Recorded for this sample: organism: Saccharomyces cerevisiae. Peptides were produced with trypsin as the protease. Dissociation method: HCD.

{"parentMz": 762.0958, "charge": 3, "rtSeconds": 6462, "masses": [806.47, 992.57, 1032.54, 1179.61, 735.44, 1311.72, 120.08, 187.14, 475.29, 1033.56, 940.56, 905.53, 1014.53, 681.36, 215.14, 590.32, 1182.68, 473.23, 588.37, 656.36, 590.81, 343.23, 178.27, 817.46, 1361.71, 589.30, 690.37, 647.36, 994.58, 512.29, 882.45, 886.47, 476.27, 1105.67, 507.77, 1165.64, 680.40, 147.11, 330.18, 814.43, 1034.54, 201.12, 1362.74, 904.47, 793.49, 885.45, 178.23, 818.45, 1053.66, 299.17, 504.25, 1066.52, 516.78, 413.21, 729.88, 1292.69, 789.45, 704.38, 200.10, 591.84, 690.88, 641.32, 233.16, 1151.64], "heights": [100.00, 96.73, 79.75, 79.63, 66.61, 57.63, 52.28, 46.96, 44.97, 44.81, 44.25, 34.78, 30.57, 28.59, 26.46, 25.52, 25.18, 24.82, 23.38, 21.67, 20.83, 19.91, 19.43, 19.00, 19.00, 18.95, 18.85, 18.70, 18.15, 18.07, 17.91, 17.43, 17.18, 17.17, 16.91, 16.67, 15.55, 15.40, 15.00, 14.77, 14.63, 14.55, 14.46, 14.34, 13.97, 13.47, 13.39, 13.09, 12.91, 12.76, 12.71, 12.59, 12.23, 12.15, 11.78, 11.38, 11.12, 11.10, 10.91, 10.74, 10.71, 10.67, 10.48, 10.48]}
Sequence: IINHPELSQFISVAFISQLK [high]
Modified residues: none
Formula: C107H170N26O29
Monoisotopic mass: 2283.2627 Da
Intensity explained: 53%
Backbone bonds with an ion: 11 of 19
Precursor neutral mass: 2283.266 Da
Residues the ladder does not order: I1-E6, S8-Q9, S17-L19
Marked peaks: y1 +K (147.11); y4 +SQL (475.29); y5 +I (588.37); y6 +F (735.44); y7 +A (806.47); y8 +V (905.53); y9 +S (992.57); y10 +I (1105.67); b6 (704.38); b7 +L (817.46); b9 +SQ (1032.54); b9^2 (516.78); b10 +F (1179.61); b10^2 (590.32); b11 +I (1292.69); b12^2 +S (690.37); y7-NH3 (789.45); b8-H2O (886.47); b9-H2O (1014.53); b9-H2O^2 (507.77); b12-H2O (1361.71); b12-H2O^2 (681.36); int LS (201.12); imm. F (120.08)